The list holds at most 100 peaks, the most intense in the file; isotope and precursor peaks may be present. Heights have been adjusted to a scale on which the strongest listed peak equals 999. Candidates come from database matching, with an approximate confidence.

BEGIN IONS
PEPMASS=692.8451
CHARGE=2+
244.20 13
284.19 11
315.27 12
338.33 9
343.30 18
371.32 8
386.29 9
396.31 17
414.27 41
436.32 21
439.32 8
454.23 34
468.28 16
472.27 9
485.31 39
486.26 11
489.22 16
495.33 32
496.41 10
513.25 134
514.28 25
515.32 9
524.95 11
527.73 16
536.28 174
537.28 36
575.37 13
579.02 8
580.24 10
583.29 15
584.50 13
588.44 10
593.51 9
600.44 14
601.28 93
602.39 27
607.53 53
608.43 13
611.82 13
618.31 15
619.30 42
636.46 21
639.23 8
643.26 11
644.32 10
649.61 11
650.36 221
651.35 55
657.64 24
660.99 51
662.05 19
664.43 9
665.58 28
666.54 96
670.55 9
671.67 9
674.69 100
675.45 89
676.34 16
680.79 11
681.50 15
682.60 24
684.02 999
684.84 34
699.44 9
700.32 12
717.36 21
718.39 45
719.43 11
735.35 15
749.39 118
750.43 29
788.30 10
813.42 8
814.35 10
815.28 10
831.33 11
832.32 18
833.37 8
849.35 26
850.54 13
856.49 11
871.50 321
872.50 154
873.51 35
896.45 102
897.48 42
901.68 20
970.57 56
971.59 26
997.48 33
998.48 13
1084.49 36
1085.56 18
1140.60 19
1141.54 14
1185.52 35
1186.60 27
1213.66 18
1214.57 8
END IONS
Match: QATSTFVNPTYR (firm, 99%)
Modifications: none; Formula: C61H93N17O20; Calculated mass: 1383.6783 Da; Precursor mass error: -1.9 ppm; Matched intensity: 49%
Peak identities:
y4: 536.28
y4 iso1: 537.28
b6-NH3: 619.30
y5: 650.36
y5 iso1: 651.35
precursor-H2O^2: 684.02
b7-H2O: 717.36
b7-NH3: 718.39
b7-NH3 iso1: 719.43
y6: 749.39
y6 iso1: 750.43
b8: 849.35
b8 iso1: 850.54
y7: 896.45
y7 iso1: 897.48
y8: 997.48
y8 iso1: 998.48
y9: 1084.49
y9 iso1: 1085.56
y10: 1185.52
y10 iso1: 1186.60

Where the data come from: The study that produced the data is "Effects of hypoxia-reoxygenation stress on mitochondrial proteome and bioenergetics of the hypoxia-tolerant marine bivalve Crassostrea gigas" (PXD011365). Sample: Magallana gigas. Conditions of this sample: material: gill mitochondria; extract: phosphoprotein-enriched mitochondrial proteins. The proteins were cleaved with trypsin. Expect fragment mass errors of up to 0.5 m/z.